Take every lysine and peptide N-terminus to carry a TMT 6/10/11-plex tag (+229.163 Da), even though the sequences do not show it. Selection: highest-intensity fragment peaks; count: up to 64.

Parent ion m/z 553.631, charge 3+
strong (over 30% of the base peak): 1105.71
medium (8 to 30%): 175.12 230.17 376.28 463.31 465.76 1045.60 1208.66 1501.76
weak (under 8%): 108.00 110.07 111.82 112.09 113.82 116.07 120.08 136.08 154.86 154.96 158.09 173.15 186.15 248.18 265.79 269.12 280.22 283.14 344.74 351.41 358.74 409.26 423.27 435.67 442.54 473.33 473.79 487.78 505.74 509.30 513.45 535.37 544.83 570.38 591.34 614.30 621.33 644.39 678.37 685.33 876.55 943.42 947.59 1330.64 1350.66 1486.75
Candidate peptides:
1. KEEEAYFER	firm, 99%
Modified residues: only the fixed ones | Elemental formula: C69[13C]8H117N15[15N]2O23 | Explained intensity: 31% | Backbone bonds with an ion: 7 of 8 | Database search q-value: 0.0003 | Taxon: Canis lupus | Measured neutral mass: 1657.871 Da | Order taken from the database: K1-E2
Peak labels: {"Imm-R-NH3": 112.09, "Imm-F": 120.08, "Imm-Y": 136.08, "y1-NH3": 158.09, "y1": 175.12, "intact tag": 230.17, "b2^2": 358.74, "b3^2": 423.27, "b4^2": 487.78, "y4": 614.30, "b7^2": 678.37, "y5": 685.33, "y7": 943.42, "b5": 1045.60, "b6": 1208.66}

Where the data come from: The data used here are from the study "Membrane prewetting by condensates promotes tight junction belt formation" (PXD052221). The sample comes from Canis lupus familiaris. Digestion: trypsin. Spectra were acquired on Orbitrap Fusion Lumos.